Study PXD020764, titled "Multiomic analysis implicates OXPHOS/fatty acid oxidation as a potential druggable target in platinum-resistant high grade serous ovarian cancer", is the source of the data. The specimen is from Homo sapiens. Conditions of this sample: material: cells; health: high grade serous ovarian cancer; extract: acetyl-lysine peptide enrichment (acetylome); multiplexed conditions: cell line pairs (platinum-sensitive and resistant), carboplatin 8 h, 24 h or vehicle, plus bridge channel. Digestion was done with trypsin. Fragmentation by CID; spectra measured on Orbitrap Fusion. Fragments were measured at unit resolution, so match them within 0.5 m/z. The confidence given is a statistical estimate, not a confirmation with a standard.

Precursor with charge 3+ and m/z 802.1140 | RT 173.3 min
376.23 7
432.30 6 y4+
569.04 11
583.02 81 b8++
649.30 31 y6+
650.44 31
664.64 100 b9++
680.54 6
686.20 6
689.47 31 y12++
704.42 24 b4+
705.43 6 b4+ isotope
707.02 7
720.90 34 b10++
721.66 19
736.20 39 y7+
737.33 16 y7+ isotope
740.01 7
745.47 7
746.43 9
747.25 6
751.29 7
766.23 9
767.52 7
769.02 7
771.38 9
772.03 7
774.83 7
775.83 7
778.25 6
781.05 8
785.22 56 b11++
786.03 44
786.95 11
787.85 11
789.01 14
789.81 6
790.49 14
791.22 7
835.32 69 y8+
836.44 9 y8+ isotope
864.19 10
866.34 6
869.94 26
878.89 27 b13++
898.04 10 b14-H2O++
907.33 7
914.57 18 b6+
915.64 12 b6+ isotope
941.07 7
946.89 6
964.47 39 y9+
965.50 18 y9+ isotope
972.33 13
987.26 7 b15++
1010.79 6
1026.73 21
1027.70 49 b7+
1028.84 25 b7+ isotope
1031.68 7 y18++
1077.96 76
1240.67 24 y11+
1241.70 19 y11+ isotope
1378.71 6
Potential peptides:
1. (+229.16)-LFTLPLLHYLEVSGC(+57.02)GSLR (0.99)
Monoisotopic mass: 2403.3187 Da
Share of listed intensity explained: 61%
Backbone bonds with an ion: 11 of 18
From protein: Leucine-rich repeat-containing protein 47 (LRRC47, Q8N1G4)
Position in protein: 46-64
Species: Homo sapiens
Order not shown by the fragments: F2-L4, P5-L6, G14-C15, G16-R19